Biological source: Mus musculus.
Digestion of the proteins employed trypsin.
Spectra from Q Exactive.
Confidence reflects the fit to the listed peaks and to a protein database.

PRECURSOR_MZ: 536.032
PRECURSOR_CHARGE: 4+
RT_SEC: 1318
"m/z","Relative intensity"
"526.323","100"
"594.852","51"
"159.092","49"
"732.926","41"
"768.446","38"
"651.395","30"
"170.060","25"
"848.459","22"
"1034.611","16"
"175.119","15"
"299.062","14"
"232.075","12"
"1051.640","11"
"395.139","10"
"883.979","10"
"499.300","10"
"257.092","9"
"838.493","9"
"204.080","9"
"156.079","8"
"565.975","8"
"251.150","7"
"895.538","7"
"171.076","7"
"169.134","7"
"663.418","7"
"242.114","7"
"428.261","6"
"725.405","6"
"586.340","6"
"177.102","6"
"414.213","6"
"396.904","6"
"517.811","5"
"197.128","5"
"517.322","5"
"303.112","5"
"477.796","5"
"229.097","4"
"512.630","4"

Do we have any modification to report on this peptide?
Yes, the peptide is modified: carbamidomethylation on C5.

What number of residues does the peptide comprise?
The peptide is 18 residues long.

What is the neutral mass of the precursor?
With 1.00728 as the proton mass, (m/z − 1.00728) × 4 = 2140.099 Da.

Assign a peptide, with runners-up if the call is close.
WSTAC(+57.02)AYLHPVLSRPNLR - 99%

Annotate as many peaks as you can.
y9^2 526.323; y10^2 594.852; immonium W 159.092; y12^2 732.926; y13^2 768.446; y11^2 651.395; y14^2 848.459; y9-NH3 1034.611; y1 175.119; internal AC(+57.02) 232.075; y9 1051.640; internal C(+57.02)AY 395.139; y15^2 883.979; y4 499.300; y7-NH3 838.493; internal AC(+57.02)-CO 204.080; y14^3 565.975; internal LH 251.150; internal PV-CO 169.134; y7^2 428.261; y6-NH3 725.405; y10-NH3^2 586.340; internal YLH 414.213; y10^3 396.904; y9-NH3^2 517.811; internal PV 197.128; y9-H2O^2 517.322; internal AC(+57.02)A 303.112; y8^2 477.796; y13^3 512.630

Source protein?
Choline dehydrogenase, mitochondrial (Chdh, Q8BJ64), residues 240 to 257.

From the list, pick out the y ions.
y1, y4, y7, y8, y9, y10, y11, y12, y13, y14 and y15.